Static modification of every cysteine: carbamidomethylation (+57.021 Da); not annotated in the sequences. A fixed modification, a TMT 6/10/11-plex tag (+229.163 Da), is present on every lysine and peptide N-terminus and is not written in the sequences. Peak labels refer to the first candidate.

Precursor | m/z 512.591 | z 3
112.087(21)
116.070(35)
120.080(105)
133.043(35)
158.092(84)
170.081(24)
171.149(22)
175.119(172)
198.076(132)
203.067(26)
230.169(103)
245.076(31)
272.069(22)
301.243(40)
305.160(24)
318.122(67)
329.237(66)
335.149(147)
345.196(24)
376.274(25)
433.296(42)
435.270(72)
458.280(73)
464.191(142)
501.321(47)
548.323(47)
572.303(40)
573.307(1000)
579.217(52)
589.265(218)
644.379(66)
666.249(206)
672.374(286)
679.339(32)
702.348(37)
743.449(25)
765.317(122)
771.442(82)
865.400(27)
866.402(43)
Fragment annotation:
y1 +R: 175.119
y2 +C: 335.149
y3 +E: 464.191
y4 +D: 579.217
y5 +S: 666.249
y6 +V: 765.317
b1 +V: 329.237
b2 +E: 458.280
b3 +D: 573.307
b4 +V: 672.374
b5 +V: 771.442
y1-NH3: 158.092
y2-NH3: 318.122
a1: 301.243
a4: 644.379
a5: 743.449
int(SD): 203.067
int(ED): 245.076
immonium R-NH3: 112.087
immonium C(cam): 133.043
whole tag: 230.169
Sequence: VEDVVVSDECR, probability 99%
Elemental formula: C60[13C]4H107N16[15N]O24S | Calculated monoisotopic mass: 1534.7500 Da | Bond coverage: 10 of 10 | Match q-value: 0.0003 | Taxon: Homo sapiens | Neutral mass: 1534.751 Da

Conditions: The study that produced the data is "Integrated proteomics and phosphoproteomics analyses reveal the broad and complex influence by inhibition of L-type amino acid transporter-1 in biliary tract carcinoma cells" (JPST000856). Organism of origin: Homo sapiens. Sample details: strain: KKU-100; material: biliary tract cancer cells; extract: whole proteome. For digestion, trypsin was used. Instrument for these spectra: Q Exactive.